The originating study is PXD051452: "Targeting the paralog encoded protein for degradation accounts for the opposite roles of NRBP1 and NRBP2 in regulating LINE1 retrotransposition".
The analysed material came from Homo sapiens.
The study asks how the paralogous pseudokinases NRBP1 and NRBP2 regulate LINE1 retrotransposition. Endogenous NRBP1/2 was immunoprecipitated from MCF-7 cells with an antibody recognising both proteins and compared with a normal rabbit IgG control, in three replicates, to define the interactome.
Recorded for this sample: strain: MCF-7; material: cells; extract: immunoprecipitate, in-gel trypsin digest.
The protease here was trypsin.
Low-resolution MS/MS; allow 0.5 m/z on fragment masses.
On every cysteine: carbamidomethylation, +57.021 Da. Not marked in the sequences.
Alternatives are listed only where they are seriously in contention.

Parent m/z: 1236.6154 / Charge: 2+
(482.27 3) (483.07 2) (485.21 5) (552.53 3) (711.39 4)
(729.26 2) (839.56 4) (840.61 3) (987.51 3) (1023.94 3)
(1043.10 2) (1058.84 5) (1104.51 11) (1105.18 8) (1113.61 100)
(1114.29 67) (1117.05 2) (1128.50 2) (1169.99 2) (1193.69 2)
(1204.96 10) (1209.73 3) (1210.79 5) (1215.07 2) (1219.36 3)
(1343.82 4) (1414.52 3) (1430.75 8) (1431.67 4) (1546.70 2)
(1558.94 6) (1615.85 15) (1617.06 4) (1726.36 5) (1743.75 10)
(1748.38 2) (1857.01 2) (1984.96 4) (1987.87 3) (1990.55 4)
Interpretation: VM(+15.99)PGSGALQGQSVSVW(+31.99)ELLFYR, probability 85%
Modified residues: oxidation on M2 and dioxidation on W16 | Calculated mass: 2471.2155 Da | Precursor mass error: +0.3 ppm | Intensity explained: 54% | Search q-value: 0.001 | Residues the ladder does not order: V1-M2, P3-S5, G6-L8, V13-V15, W16-L19, F20-R22
Annotation: 485.21 = y(3) | 729.26 = b(8) | 839.56 = b(9)-H2O | 1104.51 = y(20)-H2O²⁺ | 1113.61 = y(20)²⁺ | 1343.82 = y(10) | 1414.52 = b(15) | 1430.75 = y(11) | 1431.67 = y(11) iso1 | 1558.94 = y(12) | 1615.85 = y(13) | 1743.75 = y(14) or b(17)-H2O | 1984.96 = y(17) | 1987.87 = b(19)